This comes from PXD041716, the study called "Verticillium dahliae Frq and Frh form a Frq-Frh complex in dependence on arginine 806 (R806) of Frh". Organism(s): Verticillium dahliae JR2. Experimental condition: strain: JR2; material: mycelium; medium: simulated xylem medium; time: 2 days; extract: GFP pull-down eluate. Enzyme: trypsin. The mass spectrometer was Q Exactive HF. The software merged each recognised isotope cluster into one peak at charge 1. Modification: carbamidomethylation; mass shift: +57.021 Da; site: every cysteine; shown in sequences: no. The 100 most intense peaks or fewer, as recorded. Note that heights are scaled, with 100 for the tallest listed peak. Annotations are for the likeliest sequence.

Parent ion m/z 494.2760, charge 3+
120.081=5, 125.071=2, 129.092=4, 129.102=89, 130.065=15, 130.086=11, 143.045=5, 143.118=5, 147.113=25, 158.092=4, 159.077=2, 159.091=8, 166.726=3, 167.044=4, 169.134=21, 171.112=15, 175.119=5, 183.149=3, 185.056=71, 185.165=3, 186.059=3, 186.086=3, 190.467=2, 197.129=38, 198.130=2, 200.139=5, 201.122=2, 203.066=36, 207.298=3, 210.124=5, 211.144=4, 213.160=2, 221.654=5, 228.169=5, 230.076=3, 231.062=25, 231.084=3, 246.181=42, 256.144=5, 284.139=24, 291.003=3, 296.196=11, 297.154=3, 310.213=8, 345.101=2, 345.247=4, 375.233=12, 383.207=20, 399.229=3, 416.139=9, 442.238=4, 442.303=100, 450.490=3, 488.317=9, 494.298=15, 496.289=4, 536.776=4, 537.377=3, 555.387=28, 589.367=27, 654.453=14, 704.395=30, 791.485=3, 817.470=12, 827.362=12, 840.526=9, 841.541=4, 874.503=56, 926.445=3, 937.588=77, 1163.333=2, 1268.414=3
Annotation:
- 147.113: y1 +K
- 246.181: y2 +V
- 345.247: y3 +V
- 442.303: y4 +P
- 221.654: y4++
- 555.387: y5 +L
- 654.453: y6 +V
- 840.526: y7 +W
- 937.588: y8 +P
- 231.062: b2 +DD
- 345.101: b3 +N
- 416.139: b4 +A
- 827.362: b7 +KPW
- 926.445: b8 +V
- 129.102: y1-H2O
- 130.086: y1-NH3
- 228.169: y2-H2O
- 203.066: a2
- 158.092: internal NA-CO
- 169.134: internal PV-CO
- 183.149: internal LP-CO
- 185.165: internal VL-CO
- 186.086: internal NA
- 197.129: internal PV
- 200.139: internal AK
- 211.144: internal LP
- 213.160: internal VL
- 230.076: internal DN
- 256.144: internal PW-CO
- 284.139: internal PW
- 296.196: internal PVV
- 310.213: internal VLP
- 383.207: internal PWV
- 496.289: internal PWVL
- 159.091: imm. W
- 198.130: internal PV 13C
Peptide: DDNAKPWVLPVVK
Confidence in the match: 99%
Molecular formula: C69H109N17O19 | Theoretical neutral mass: 1479.8086 Da | Mass error: -1.6 ppm | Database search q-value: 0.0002 | Precursor neutral mass: 1479.806 Da | Order taken from the database: none